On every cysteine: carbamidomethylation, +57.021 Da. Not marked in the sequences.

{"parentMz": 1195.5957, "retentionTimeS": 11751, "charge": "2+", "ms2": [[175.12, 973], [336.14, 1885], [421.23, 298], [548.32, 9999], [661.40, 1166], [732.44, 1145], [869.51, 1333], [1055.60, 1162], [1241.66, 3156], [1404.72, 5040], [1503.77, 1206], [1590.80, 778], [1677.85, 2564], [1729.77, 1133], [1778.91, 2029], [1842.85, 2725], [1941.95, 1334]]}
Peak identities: 175.12 is y1 +R; 548.32 is y4 +PYI; 661.40 is y5 +I; 732.44 is y6 +A; 869.51 is y7 +H; 1055.60 is y9 +SV; 1241.66 is y11 +GE; 1404.72 is y12 +Y; 1503.77 is y13 +V; 1590.80 is y14 +S; 1677.85 is y15 +S; 1778.91 is y16 +T; 1941.95 is y17 +Y; 336.14 is b3 +FMG; 1729.77 is b16; 1842.85 is b17 +I
Putative peptide: FMGLYTSSVYGESVHAIPYIR - 99%
PTMs: none | Theoretical neutral mass: 2389.1777 Da | Mass error: -0.3 ppm | Matched intensity: 99% | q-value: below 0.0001 | Precursor neutral mass: 2389.177 Da | Order taken from the database: F1-G3, G11-E12, S13-V14, P18-I20

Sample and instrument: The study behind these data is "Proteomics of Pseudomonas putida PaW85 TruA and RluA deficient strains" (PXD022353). The sample was obtained from Pseudomonas putida KT2440. Experimental condition: strain: PaW85 (KT2440 isogenic); material: whole cells; genotype: truA deletion; medium: M9 glucose + casamino acids; time: mid-log phase. Digested with trypsin. The spectra were recorded on LTQ Orbitrap XL.